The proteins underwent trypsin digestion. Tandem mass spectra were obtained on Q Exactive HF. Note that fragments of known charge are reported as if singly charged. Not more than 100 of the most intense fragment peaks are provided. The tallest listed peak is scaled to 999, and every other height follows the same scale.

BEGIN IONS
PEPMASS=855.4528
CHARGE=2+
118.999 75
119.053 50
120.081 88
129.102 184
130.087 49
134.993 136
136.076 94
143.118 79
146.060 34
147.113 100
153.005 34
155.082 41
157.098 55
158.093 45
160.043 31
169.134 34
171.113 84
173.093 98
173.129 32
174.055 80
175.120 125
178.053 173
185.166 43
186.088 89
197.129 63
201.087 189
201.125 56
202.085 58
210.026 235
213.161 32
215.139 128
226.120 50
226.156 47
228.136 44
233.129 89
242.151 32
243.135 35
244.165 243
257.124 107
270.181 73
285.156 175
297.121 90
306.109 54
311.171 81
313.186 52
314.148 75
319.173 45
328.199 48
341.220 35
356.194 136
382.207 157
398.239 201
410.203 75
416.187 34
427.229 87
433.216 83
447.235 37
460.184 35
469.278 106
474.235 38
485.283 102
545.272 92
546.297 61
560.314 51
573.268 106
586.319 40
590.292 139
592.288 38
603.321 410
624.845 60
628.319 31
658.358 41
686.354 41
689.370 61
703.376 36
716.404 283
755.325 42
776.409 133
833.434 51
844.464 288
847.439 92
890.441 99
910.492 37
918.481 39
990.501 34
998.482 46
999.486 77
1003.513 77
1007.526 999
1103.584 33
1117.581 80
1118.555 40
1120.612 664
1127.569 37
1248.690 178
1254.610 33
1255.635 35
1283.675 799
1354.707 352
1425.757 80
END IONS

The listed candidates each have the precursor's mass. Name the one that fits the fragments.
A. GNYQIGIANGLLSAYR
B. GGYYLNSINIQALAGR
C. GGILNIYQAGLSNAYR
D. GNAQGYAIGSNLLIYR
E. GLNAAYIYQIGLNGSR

Answer: E (GLNAAYIYQIGLNGSR). Matched b and y ions stand at 1 for A, 2 for B, 5 for C, 1 for D and 18 for E.

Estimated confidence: near certain
Assignments:
136.076 → immonium Y
143.118 → a2
158.093 → y1-NH3
171.113 → b2
175.120 → y1
186.088 → int NA
228.136 → int LN
242.151 → int QI
257.124 → int NAA
285.156 → b3
319.173 → y3
328.199 → a4
356.194 → b4
398.239 → int IGLN
410.203 → b5-NH3
416.187 → y4-NH3
427.229 → b5
433.216 → y4
546.297 → y5
573.268 → b6-NH3
590.292 → b6
603.321 → y6
686.354 → b7-NH3
703.376 → b7
716.404 → y7
844.464 → y8
990.501 → y9-NH3
1007.526 → y9
1103.584 → y10-NH3
1120.612 → y10
1283.675 → y11
1354.707 → y12
1425.757 → y13